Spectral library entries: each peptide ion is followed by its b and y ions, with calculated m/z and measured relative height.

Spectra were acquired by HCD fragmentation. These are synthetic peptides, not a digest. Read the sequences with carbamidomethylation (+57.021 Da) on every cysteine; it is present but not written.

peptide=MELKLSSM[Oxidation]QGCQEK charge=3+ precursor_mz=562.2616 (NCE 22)
[147.1128,37] "y1" / [261.0904,351] "b2" / [276.1554,22] "y2" / [311.1367,10] "y5^2" / [351.6964,3] "b6^2"
[374.1744,39] "b3" / [375.1660,54] "y6^2" / [395.2124,11] "b7^2" / [404.2140,17] "y3" / [448.6837,60] "y7^2"
[468.7301,81] "b8^2" / [492.1997,46] "y8^2" / [502.2694,9] "b4" / [532.7594,73] "b9^2" / [535.7157,22] "y9^2"
[561.2701,28] "b10^2" / [564.2446,58] "y4" / [592.2578,34] "y10^2" / [615.3535,14] "b5" / [621.2661,271] "y5"
[641.2855,6] "b11^2" / [656.3052,147] "y11^2" / [702.3855,25] "b6" / [712.8472,999] "y12^2" / [749.3246,160] "y6"
[769.8360,35] "b13^2" / [777.3685,615] "y13^2" / [789.4175,25] "b7" / [896.3600,5] "y7" / [936.4529,36] "b8"
[983.3921,8] "y8" / [1070.4241,9] "y9" / [1121.5330,4] "b10" / [1183.5082,11] "y10"

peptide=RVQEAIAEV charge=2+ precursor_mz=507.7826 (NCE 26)
[118.0863,228] "y1" / [247.1288,119] "y2" / [257.1426,7] "b4^2" / [292.6612,109] "b5^2" / [318.1660,95] "y3"
[349.2032,153] "b6^2" / [384.2354,24] "b3" / [384.7218,173] "b7^2" / [431.2500,12] "y4" / [449.2431,32] "b8^2"
[513.2780,64] "b4" / [584.3151,414] "b5" / [697.3992,999] "b6" / [768.4363,977] "b7" / [897.4789,728] "b8"

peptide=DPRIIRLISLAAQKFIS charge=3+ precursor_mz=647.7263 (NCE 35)
[106.0499,191] "y1" / [213.0870,61] "b2" / [219.1339,880] "y2" / [366.2024,207] "y3" / [439.2607,159] "y8^2"
[494.2973,203] "y4" / [624.8929,320] "b11^2" / [660.4115,391] "b12^2" / [724.4408,999] "b13^2" / [788.4883,650] "b14^2"
[862.0225,195] "b15^2"

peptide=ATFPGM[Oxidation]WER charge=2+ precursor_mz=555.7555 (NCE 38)
[173.0921,184] "b2" / [175.1190,372] "y1" / [304.1616,69] "y2" / [319.1418,18] "y4^2" / [396.1789,999] "y6^2"
[469.7131,61] "y7^2" / [490.2408,193] "y3" / [637.2762,97] "y4" / [694.2977,619] "y5" / [791.3505,919] "y6"
[938.4189,94] "y7"

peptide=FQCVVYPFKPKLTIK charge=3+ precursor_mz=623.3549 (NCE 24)
[147.1128,28] "y1" / [260.1969,11] "y2" / [276.1343,404] "b2" / [350.2418,7] "y6^2" / [361.2445,9] "y3"
[414.2893,5] "y7^2" / [436.1649,77] "b3" / [474.3286,6] "y4" / [487.8235,3] "y8^2" / [535.2333,22] "b4"
[536.3499,95] "y9^2" / [585.2943,3] "b9^2" / [617.8815,139] "y10^2" / [634.3018,23] "b5" / [667.4158,137] "y11^2"
[699.4763,64] "y6" / [716.9500,181] "y12^2" / [796.9653,999] "y13^2" / [827.5713,11] "y7" / [860.9946,43] "y14^2"
[974.6397,8] "y8" / [1041.4862,6] "b8" / [1071.6925,63] "y9" / [1234.7559,16] "y10" / [1333.8242,8] "y11"

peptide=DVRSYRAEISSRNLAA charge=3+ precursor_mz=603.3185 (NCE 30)
[161.0921,400] "y2" / [215.1026,230] "b2" / [371.2037,163] "b3" / [389.2037,480] "b6^2" / [424.7223,77] "b7^2"
[489.2436,887] "b8^2" / [545.7856,126] "b9^2" / [589.3016,454] "b10^2" / [594.3282,144] "y11^2" / [621.2991,82] "b5"
[631.3522,212] "y6" / [632.8177,106] "b11^2" / [675.8599,164] "y12^2" / [718.3842,548] "y7" / [719.3759,999] "y13^2"
[831.4683,563] "y8" / [1031.5480,148] "y10"

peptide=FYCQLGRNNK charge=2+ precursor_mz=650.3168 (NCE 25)
[147.1128,189] "y1" / [261.1557,95] "y2" / [311.1390,303] "b2" / [375.1987,87] "y3" / [471.1697,235] "b3"
[495.2509,999] "y8^2" / [531.2997,67] "y4" / [576.7826,451] "y9^2" / [588.3212,599] "y5" / [599.2283,156] "b4"
[701.4053,344] "y6" / [712.3123,132] "b5" / [829.4639,326] "y7" / [925.4349,154] "b7" / [989.4945,619] "y8"
[1039.4778,110] "b8" / [1153.5208,176] "b9"

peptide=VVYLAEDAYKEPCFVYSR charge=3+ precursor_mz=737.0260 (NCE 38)
[175.1190,170] "y1" / [199.1441,651] "b2" / [262.1510,82] "y2" / [362.2074,200] "b3" / [425.2143,158] "y3"
[464.7209,60] "y7^2" / [475.2915,16] "b4" / [524.2827,98] "y4" / [593.2897,44] "y9^2" / [671.3511,111] "y5"
[674.8214,14] "y10^2" / [710.3399,16] "y11^2" / [767.8534,17] "y12^2" / [831.3818,80] "y6" / [832.3747,47] "y13^2"
[867.8932,37] "y14^2" / [924.4352,26] "y15^2" / [928.4346,999] "y7" / [1005.9669,10] "y16^2" / [1057.4772,333] "y8"
[1185.5721,242] "y9" / [1348.6354,116] "y10" / [1419.6726,58] "y11" / [1534.6995,43] "y12" / [1663.7421,19] "y13"
[1734.7792,17] "y14"

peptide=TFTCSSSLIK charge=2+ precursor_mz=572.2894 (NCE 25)
[147.1128,97] "y1" / [249.1234,350] "b2" / [260.1969,29] "y2" / [350.1711,29] "b3" / [448.2313,280] "y8^2"
[460.3130,19] "y4" / [521.7655,89] "y9^2" / [547.3450,28] "y5" / [634.3770,127] "y6" / [794.4077,274] "y7"
[895.4553,999] "y8"

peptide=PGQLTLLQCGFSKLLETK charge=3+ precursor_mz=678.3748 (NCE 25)
[147.1128,224] "y1" / [155.0815,133] "b2" / [248.1605,430] "y2" / [283.1401,677] "b3" / [396.2242,375] "b4"
[497.2718,79] "b5" / [591.8130,89] "y10^2" / [603.3712,93] "y5" / [610.3559,221] "b6" / [655.8423,271] "y11^2"
[712.3843,391] "y12^2" / [723.4399,163] "b7" / [768.9263,328] "y13^2" / [818.4982,87] "y7" / [819.4502,999] "y14^2"
[875.9922,592] "y15^2" / [893.4820,208] "b16^2" / [940.0215,300] "y16^2" / [968.5322,677] "y17^2" / [1022.5881,166] "y9"
[1182.6188,153] "y10"

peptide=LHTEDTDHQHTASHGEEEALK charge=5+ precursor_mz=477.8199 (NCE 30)
[147.1128,740] "y1" / [251.1503,999] "b2" / [260.1969,179] "y2" / [331.2340,211] "y3" / [352.1979,121] "b3"
[391.1912,138] "y11^3" / [456.7247,143] "y8^2" / [475.2041,252] "b8^2" / [500.2407,111] "y9^2" / [525.2500,128] "y14^3"
[535.7593,292] "y10^2" / [563.5923,210] "y15^3" / [586.2831,370] "y11^2" / [589.3192,338] "y5" / [596.2675,221] "b5"
[597.2748,206] "y16^3" / [635.6172,343] "y17^3" / [642.6052,144] "b17^3" / [678.6313,140] "y18^3" / [685.6193,294] "b18^3"
[775.3832,239] "y7" / [812.3421,103] "b7"

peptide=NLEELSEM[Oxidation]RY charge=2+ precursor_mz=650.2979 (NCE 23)
[182.0812,68] "y1" / [228.1343,999] "b2" / [338.1823,93] "y2" / [351.1498,4] "y5^2" / [357.1768,450] "b3"
[407.6918,19] "y6^2" / [472.2131,13] "y7^2" / [485.2177,181] "y3" / [486.2195,503] "b4" / [536.7344,137] "y8^2"
[559.7610,192] "b9^2" / [593.2764,149] "y9^2" / [599.3035,244] "b5" / [614.2603,284] "y4" / [686.3356,68] "b6"
[701.2923,945] "y5" / [814.3763,518] "y6" / [815.3781,119] "b7" / [943.4189,680] "y7" / [962.4135,16] "b8"
[1072.4615,941] "y8" / [1118.5146,17] "b9" / [1185.5457,6] "y9"

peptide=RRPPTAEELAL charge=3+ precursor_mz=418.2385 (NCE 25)
[132.1019,277] "y1" / [203.1390,91] "y2" / [313.2095,5] "b2" / [404.7249,34] "b7^2" / [469.2462,549] "b8^2"
[525.7881,799] "b9^2" / [561.3067,999] "b10^2" / [937.4850,7] "b8"

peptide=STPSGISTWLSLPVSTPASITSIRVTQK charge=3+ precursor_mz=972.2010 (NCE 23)
[147.1128,24] "y1" / [189.0870,122] "b2" / [286.1397,44] "b3" / [373.1718,43] "b4" / [430.1932,61] "b5"
[543.2773,181] "b6" / [630.3093,56] "b7" / [650.8828,140] "y12^2" / [701.4066,49] "y13^2" / [731.3570,74] "b8"
[744.9227,82] "y14^2" / [842.9832,999] "y16^2" / [917.4363,104] "b9" / [943.0413,840] "y18^2" / [999.5833,571] "y19^2"
[1030.5204,107] "b10" / [1092.6229,300] "y20^2" / [1117.5524,63] "b11" / [1143.1469,206] "y21^2" / [1186.6628,592] "y22^2"
[1230.6365,95] "b12" / [1271.7156,110] "y24^2" / [1300.7583,80] "y12" / [1363.7579,134] "y26^2" / [1684.9592,59] "y16"